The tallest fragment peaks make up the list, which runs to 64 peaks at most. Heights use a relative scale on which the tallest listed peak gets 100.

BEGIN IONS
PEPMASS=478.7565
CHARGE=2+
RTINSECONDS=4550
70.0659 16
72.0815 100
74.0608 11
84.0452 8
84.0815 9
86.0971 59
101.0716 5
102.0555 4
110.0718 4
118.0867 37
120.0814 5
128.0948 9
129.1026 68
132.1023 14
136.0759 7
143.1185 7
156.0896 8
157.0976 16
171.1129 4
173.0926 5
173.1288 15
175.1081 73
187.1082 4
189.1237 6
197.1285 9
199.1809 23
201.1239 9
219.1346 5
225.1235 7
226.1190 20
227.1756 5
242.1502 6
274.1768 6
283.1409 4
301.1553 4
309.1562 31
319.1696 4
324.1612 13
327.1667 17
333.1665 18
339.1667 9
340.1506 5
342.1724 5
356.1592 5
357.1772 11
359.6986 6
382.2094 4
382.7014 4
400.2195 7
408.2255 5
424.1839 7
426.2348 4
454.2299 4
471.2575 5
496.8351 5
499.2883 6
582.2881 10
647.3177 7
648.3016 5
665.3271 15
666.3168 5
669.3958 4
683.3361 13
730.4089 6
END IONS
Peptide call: QLDPQTVGV
Est. probability: 99%
Mods: none
Formula: C41H69N11O15
Mass error: +1.0 ppm
Share of listed intensity explained: 61%
Bonds covered: 7 of 8
Protein: Transcription elongation factor SPT5 (SUPT5H, O00267)
Residues: 541-549
Order not fixed by the main ion series: Q1-L2
What each peak is: 72.0815 = imm V | 175.1081 = y2 | 86.0971 = imm L/I | 118.0867 = y1 | 309.1562 = PQT-18 internal | 226.1190 = PQ internal | 327.1667 = PQT internal | 157.0976 = y2-18 | 70.0659 = imm P | 665.3271 = b6-18 | 173.1288 = TV-28 internal | 683.3361 = b6 | 357.1772 = b3 | 74.0608 = imm T | 582.2881 = b5 | 339.1667 = b3-18 | 201.1239 = TV internal | 84.0452 = imm Q-17 | 225.1235 = b2-17 | 242.1502 = b2 | 274.1768 = y3 | 101.0716 = a1 | 340.1506 = b3-17 | 426.2348 = a4 | 454.2299 = b4

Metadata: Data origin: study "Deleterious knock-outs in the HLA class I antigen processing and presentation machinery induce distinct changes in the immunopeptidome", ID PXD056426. Sample species: Homo sapiens. Sample details: strain: HAP1; material: cultured cells; extract: HLA class I immunopeptides (W6/32 immunoprecipitation). No enzymatic digestion preceded the measurement of these peptides. Run on Q Exactive HF, fragmented with HCD.